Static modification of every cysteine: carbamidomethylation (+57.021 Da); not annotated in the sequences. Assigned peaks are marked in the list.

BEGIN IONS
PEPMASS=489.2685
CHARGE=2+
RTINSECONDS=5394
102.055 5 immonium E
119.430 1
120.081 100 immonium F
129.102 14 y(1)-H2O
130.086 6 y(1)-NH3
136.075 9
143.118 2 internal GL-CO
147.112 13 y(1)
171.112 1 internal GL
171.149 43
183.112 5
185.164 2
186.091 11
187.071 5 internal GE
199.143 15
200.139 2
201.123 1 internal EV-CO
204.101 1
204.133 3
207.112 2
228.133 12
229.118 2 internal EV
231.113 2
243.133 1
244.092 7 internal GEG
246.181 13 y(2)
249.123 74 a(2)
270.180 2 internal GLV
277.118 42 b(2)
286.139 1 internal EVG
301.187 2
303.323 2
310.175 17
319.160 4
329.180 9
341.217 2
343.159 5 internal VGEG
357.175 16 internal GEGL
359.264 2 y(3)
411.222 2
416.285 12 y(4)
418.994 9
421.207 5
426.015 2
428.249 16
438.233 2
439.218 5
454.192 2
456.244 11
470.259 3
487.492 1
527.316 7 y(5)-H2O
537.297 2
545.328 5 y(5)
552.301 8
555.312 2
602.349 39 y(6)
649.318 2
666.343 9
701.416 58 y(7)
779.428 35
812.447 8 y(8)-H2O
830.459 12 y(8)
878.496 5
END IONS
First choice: FEVGEGLVK (prob. 99%)
Precursor error: -0.5 ppm | Intensity explained: 63% | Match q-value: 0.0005 | Protein match: Elongation factor Ts (tsf, B9L8B2) | Protein positions: 285-293 | Precursor neutral mass: 976.522 Da | Residues the ladder does not order: none

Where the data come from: The sample material stems from Nautilia sp. PV-1. The proteins were cleaved with trypsin. Mass spectrometer used: Q Exactive HF.